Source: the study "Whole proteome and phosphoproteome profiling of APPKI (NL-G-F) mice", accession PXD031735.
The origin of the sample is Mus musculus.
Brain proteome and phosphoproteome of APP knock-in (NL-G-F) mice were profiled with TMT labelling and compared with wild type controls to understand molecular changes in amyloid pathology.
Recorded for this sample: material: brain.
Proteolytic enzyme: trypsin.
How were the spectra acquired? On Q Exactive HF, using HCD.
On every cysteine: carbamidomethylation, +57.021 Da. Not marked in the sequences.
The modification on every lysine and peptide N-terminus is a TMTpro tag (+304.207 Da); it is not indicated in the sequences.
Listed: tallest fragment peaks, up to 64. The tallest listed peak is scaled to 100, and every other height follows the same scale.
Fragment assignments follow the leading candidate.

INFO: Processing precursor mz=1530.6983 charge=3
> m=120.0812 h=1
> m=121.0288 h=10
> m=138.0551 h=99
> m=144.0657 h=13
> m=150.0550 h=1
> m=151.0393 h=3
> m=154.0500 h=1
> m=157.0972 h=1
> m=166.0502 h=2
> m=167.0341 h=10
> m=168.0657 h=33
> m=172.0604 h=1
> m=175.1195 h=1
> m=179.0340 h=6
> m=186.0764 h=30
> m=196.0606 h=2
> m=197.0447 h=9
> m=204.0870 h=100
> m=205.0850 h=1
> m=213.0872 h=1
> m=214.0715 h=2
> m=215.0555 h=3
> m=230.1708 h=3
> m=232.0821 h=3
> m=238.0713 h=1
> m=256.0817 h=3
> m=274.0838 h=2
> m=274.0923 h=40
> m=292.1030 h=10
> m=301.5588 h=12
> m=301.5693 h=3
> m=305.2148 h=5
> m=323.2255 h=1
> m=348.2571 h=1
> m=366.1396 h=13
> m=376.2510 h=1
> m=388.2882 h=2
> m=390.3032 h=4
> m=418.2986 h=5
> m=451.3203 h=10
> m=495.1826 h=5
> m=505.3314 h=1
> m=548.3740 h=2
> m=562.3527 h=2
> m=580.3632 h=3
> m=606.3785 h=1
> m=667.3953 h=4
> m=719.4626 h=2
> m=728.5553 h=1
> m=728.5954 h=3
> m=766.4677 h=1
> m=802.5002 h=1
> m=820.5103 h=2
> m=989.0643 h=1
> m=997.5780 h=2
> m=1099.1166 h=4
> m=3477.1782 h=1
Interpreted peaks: y1 451.3203, y2 580.3632, y3 667.3953, y4 766.4677, b1 418.2986, b2 505.3314, b3 606.3785, b4 719.4626, b5 820.5103, y2-H2O 562.3527, b5-H2O 802.5002, a1 390.3032, oxonium HexNAc fragment 138.0551, oxonium HexNAc fragment 144.0657, oxonium HexNAc-2H2O 168.0657, oxonium HexNAc-H2O 186.0764, oxonium HexNAc 204.0870, oxonium NeuAc-H2O 274.0923, oxonium NeuAc 292.1030, oxonium HexHexNAc 366.1396, Y0^2+ 997.5780, Y1^2+ 1099.1166, imm. F 120.0812, intact tag 305.2148
Interpretation: ISTLTFFNVSEK with an N-glycan of about 2596 Da, composition not settled - 90%